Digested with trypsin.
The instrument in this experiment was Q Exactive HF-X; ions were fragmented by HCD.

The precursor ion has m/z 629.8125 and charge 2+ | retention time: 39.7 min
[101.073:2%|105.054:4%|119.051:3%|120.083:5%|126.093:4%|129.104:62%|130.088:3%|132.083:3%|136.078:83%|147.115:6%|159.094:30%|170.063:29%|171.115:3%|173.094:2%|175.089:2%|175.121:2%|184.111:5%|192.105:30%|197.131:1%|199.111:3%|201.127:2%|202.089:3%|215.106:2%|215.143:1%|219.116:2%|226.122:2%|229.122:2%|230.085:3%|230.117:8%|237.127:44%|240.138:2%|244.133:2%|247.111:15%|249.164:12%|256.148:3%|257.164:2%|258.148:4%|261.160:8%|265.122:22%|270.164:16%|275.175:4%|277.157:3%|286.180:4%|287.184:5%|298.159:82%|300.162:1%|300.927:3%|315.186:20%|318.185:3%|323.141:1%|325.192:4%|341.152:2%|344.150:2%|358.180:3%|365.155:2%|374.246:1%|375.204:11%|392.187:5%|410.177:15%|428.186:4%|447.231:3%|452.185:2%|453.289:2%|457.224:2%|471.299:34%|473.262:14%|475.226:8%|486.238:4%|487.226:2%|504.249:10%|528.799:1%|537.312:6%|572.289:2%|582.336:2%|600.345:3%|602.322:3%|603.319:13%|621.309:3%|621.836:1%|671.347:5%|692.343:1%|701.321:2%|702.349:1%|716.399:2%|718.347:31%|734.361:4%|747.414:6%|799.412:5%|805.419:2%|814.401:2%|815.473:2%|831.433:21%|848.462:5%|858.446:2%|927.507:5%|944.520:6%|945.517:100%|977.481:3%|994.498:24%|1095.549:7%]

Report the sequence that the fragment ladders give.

Since the precursor at m/z 629.8125 has charge 2+, its neutral mass is 1257.610 Da.

y-ion ladder, read starting at the C-terminus, from H2O plus a proton (19.018):
y1 147.115: +128.097 = K
y2 261.160: +114.045 = N
y3 375.204: +114.044 = N
y4 504.249: +129.045 = E
y5 603.319: +99.070 = V
y6 718.347: +115.028 = D
y7 831.433: +113.086 = L/I
y8 994.498: +163.065 = Y
y9 1095.549: +101.051 = T
Remainder from the last y ion to MH+: 163.07 = Y

Take a proton (1.007) as the start and read the b series from the N-terminus:
b2 265.122: +264.115 = a gap (could be T + Y, in either order)
b3 428.186: +163.064 = Y

matched_peptide = YTYLDVENNK; calculated_mass = 1257.588 Da. Caveat: nothing in these steps tells L from I.

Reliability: 0.99
Matched peaks: 129.104 is y1-18, 130.088 is y1-17, 136.078 is imm Y, 147.115 is y1, 237.127 is a2, 244.133 is y2-17, 247.111 is b2-18, 261.160 is y2, 265.122 is b2, 344.150 is internal-DVE, 358.180 is y3-17, 375.204 is y3, 392.187 is internal-YLD, 410.177 is b3-18, 428.186 is b3, 486.238 is y4-18, 487.226 is y4-17, 504.249 is y4, 603.319 is y5, 701.321 is y6-17, 718.347 is y6, 814.401 is y7-17, 831.433 is y7, 977.481 is y8-17, 994.498 is y8, 1095.549 is y9